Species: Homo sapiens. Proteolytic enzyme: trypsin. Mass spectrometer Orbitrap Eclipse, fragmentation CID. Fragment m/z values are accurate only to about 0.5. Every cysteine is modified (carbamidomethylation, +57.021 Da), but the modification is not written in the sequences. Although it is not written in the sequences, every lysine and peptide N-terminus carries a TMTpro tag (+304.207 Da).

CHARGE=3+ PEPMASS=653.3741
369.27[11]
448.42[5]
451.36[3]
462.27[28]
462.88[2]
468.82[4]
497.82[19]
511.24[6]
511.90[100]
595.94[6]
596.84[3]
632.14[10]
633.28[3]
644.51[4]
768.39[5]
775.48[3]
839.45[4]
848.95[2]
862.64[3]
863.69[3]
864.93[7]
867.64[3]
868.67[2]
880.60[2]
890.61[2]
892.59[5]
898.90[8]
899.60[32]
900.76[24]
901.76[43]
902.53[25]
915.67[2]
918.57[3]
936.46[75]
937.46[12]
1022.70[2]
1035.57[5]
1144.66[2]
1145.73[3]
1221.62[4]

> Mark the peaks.
b1^2 369.27, b2^2 462.27, y10^2 468.82, b3^2 511.90, b5^2 595.94, y8 768.39, b10^2 775.48, y9 839.45, b11^2 848.95, b12^2 892.59, y10 936.46, y10 13C 937.46, b3 1022.70, y11 1035.57, y12 1221.62

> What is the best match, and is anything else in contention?
1. KWVPAGGSTGFSR (0.99)

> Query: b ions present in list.
b1, b2, b3, b5, b10, b11 and b12.

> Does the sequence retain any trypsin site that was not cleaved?
The count is 1, after K1.

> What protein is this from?
Protein enabled homolog (ENAH, Q8N8S7), residues 22 to 34.

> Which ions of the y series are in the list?
y8, y9, y10, y11 and y12.